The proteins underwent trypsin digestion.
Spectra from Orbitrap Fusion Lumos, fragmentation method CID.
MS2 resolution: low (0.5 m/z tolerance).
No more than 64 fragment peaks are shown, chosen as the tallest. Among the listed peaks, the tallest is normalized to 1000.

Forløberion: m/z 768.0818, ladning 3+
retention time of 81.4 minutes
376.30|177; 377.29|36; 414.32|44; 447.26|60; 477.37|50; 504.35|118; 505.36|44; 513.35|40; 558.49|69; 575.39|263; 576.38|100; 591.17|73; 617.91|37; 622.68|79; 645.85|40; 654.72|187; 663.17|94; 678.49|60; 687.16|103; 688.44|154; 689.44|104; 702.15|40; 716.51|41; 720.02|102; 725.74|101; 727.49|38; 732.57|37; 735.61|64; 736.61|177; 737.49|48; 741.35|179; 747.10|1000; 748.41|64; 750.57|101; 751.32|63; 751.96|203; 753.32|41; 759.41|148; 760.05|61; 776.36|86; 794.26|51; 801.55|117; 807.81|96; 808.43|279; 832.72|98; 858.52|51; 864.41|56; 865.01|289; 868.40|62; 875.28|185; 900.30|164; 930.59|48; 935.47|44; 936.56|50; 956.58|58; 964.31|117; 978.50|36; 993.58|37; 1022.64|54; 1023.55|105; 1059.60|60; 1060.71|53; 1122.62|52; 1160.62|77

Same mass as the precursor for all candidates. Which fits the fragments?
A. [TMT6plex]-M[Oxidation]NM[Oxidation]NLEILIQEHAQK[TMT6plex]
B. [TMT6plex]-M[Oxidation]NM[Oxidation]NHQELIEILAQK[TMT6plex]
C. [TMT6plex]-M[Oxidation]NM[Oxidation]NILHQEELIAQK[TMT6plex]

Choose C, [TMT6plex]-M[Oxidation]NM[Oxidation]NILHQEELIAQK[TMT6plex]. Matches (b and y ions) = 12 for A, 16 for B and 21 for C.

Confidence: 0.99
Annotated peaks: 376.30 -> y1; 504.35 -> y2; 505.36 -> y2 M+1; 575.39 -> y3; 576.38 -> y3 M+1; 663.17 -> y9++; 687.16 -> b9++; 688.44 -> y4; 776.36 -> y11++; 801.55 -> y5; 807.81 -> b11++; 864.41 -> b12++; 900.30 -> b13++; 930.59 -> y6; 964.31 -> b14++; 978.50 -> b6; 1059.60 -> y7